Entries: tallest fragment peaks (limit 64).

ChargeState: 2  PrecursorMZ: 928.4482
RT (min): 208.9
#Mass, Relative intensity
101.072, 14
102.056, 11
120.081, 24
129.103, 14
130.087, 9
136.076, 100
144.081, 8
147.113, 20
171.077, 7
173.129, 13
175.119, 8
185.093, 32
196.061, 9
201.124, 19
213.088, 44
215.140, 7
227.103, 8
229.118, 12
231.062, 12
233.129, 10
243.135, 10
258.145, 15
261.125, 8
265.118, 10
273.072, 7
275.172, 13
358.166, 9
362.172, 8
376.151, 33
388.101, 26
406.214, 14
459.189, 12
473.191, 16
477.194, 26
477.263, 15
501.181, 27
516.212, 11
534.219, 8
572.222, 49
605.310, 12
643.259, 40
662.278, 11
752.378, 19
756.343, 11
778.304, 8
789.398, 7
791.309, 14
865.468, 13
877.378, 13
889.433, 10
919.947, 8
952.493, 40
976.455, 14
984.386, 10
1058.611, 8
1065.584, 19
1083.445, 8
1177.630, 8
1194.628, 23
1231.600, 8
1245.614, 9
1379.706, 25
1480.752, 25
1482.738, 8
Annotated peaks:
- 101.072: Q immonium
- 120.081: F immonium
- 129.103: y1-H2O
- 130.087: y1-NH3
- 136.076: Y immonium
- 147.113: y1
- 173.129: internal-IS-CO
- 185.093: a2
- 201.124: internal-IS
- 213.088: b2
- 215.140: internal-Q(deam)I-CO
- 233.129: internal-PY-CO
- 243.135: internal-Q(deam)I
- 258.145: y2-NH3
- 261.125: internal-PY
- 265.118: internal-YT
- 275.172: y2
- 362.172: internal-PYT
- 376.151: b3
- 406.214: y3
- 459.189: b4-H2O
- 477.194: b4
- 516.212: b5-H2O
- 534.219: b5
- 605.310: y5
- 662.278: b6
- 752.378: y6
- 865.468: y7
- 919.947: parent-NH3 2+
- 952.493: y8
- 1065.584: y9
- 1194.628: y10
- 1379.706: y12
- 1480.752: y13
Interpretation: DPYTGQQ(deam)ISLFQAMQK - 99%
Modifications: deamidation on Q7
Calculated mass: 1854.8822 Da
Precursor mass error: -0.2 ppm
Intensity explained: 62%
Order taken from the database: D1-P2, Q12-A13

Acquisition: Sample organism: Homo sapiens. Experimental condition: material: cells; extract: HLA class I bound peptides (immunoprecipitation); fraction: SCX fraction 1. Fragmentation was done with HCD.